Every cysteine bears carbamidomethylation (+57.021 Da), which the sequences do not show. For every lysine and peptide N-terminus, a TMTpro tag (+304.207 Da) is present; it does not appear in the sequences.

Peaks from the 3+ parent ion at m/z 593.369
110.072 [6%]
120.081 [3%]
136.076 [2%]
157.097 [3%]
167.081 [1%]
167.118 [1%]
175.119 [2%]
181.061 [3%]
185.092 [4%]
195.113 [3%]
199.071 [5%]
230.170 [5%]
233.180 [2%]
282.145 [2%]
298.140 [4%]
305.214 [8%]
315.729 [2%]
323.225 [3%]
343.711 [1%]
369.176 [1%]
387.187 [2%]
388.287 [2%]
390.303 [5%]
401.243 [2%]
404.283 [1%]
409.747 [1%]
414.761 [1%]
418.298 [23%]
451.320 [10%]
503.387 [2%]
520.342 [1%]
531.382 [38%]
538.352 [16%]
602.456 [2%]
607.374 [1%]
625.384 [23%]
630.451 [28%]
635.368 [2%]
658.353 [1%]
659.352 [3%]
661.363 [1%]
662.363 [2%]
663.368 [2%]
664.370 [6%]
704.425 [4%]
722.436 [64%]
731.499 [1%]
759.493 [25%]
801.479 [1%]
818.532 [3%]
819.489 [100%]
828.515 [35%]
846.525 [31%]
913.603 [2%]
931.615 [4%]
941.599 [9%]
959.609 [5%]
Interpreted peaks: 157.097 is internal PS-CO, 167.081 is internal PS-H2O, 167.118 is internal PP-CO, 185.092 is internal PS, 195.113 is internal PP, 282.145 is internal PPS, 305.214 is whole tag, 369.176 is internal PPSS, 390.303 is a1, 401.243 is y5-H2O^2, 418.298 is b1, 451.320 is y1, 503.387 is a2, 520.342 is y2-H2O, 531.382 is b2, 538.352 is y2, 602.456 is a3, 607.374 is y3-H2O, 625.384 is y3, 630.451 is b3, 704.425 is y4-H2O, 722.436 is y4, 731.499 is a4, 759.493 is b4, 801.479 is y5-H2O, 818.532 is a5, 819.489 is y5, 828.515 is b5-H2O, 846.525 is b5, 931.615 is a6, 941.599 is b6-H2O, 959.609 is b6
Proposed sequence: LLVESLPPSSK
Confidence: 99%
Other contenders: -
Mods: only the fixed ones; Bond coverage: 10 of 10; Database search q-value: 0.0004; Source protein: Talin-2 isoform X1 (TLN2, A0A9F2NHH7); Residues: 1225-1235; Observed mass: 1777.085 Da

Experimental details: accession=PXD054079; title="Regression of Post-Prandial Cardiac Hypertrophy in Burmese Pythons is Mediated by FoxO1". The analysed material came from Python bivittatus. Experimental condition: material: heart ventricle tissue; mixed: pooled feeding timepoints (TMT multiplex). Proteins were cut into peptides with trypsin. The mass spectrometer used for acquisition was Q Exactive HF-X. Processing: isotope clusters collapsed and converted to charge 1; other peaks left as measured.